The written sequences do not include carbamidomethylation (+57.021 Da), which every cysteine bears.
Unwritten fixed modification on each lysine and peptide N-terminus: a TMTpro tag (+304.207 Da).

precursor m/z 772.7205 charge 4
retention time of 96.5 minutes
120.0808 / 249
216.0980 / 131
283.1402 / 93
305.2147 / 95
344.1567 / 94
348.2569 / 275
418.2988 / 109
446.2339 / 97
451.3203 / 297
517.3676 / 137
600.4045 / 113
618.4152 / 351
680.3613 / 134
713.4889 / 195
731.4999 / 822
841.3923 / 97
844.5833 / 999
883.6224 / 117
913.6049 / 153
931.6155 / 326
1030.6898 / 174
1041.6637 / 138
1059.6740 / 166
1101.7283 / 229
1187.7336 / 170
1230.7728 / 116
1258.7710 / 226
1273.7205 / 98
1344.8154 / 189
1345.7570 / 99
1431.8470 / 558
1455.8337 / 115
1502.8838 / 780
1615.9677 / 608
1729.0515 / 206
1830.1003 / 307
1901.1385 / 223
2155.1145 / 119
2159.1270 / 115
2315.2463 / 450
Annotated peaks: y1 +K at 451.32 | y2 +K at 883.62 | y3 +F at 1030.69 | y4 +A at 1101.73 | y5 +E at 1230.77 | y6 +N at 1344.82 | y7 +S at 1431.85 | y8 +A at 1502.88 | y9 +L at 1615.97 | y10 +L at 1729.05 | y11 +T at 1830.10 | y12 +A at 1901.14 | b1 +L at 418.30 | b2 +V at 517.37 | b3 +T at 618.42 | b4 +L at 731.50 | b5 +I at 844.58 | b6 +S at 931.62 | b7 +Q at 1059.67 | b8 +Q at 1187.73 | b9 +A at 1258.77 | b3-H2O at 600.40 | b4-H2O at 713.49 | b6-H2O at 913.60 | b7-H2O at 1041.66 | internal-SQ at 216.10 | internal-SQQ at 344.16 | F immonium at 120.08 | intact tag at 305.21
Proposed peptides: {"LVTLISQQATLLASNEAFKK": 0.99}
Formula: C122[13C]21H242N28[15N]6O39; Calculated monoisotopic mass: 3086.8525 Da; Error: +0.1 ppm; Matched intensity: 83%; Bond coverage: 19 of 19; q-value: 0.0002; Species: Rattus norvegicus; Precursor neutral mass: 3086.853 Da; Stretches of unproven order: none

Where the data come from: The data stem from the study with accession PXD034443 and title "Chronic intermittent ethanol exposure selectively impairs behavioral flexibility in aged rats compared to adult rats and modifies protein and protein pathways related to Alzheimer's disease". Taxonomy: Rattus norvegicus. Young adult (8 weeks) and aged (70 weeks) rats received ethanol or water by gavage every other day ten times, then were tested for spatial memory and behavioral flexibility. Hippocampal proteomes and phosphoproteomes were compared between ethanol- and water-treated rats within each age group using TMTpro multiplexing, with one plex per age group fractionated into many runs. Recorded for this sample: material: hippocampus; time: aged (70 weeks old at start); tmt mix: ethanol gavage and water gavage rats; fraction: 7. Digestion of the proteins employed trypsin. Tandem mass spectra were obtained on Q Exactive HF.